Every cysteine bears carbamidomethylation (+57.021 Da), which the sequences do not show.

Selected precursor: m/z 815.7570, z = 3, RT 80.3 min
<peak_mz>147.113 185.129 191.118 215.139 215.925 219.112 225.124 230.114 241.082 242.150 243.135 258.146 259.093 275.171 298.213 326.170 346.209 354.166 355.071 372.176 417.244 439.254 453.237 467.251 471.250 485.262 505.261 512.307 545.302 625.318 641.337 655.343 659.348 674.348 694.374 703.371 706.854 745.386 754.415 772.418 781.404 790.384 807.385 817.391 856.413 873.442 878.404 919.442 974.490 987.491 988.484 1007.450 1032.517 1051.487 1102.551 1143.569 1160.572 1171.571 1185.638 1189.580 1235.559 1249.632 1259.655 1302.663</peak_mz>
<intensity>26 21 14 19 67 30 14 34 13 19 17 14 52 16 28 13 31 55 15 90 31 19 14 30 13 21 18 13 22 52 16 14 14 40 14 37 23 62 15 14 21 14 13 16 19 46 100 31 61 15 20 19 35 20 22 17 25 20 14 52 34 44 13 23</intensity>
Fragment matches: 147.113 [y1], 215.139 [int. TL], 225.124 [int. EL-H2O], 230.114 [int. QT], 241.082 [b2-H2O], 242.150 [int. LQ], 243.135 [int. EL], 258.146 [y2-NH3], 259.093 [b2], 275.171 [y2], 346.209 [y3], 354.166 [b3-H2O], 372.176 [b3], 417.244 [y4], 467.251 [b4-H2O], 485.262 [b4], 545.302 [y5], 674.348 [y6], 706.854 [y13-H2O^2+], 745.386 [y7], 856.413 [y8-NH3], 873.442 [y8], 974.490 [y9], 1102.551 [y10], 1171.571 [y11-H2O], 1189.580 [y11], 1302.663 [y12]
Best candidate: EELISTLQTQLSQTQAEQAAQK
Posterior probability: 99%
PTMs: none; Chemical formula: C102H173N29O40; Monoisotopic mass: 2444.2395 Da; Precursor mass error: +4.0 ppm; Protein match: Golgin B1 (GOLGB1, A0AAA9T5L8); Position in protein: 198-219; Species: Bos taurus; Measured neutral mass: 2444.249 Da; Stretches of unproven order: S5-Q10

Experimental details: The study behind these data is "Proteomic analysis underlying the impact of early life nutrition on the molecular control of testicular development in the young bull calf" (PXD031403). The specimen is from Bos taurus. Sample conditions: material: testes parenchyma. The digestion used trypsin. How were the spectra acquired? On Q Exactive, using HCD.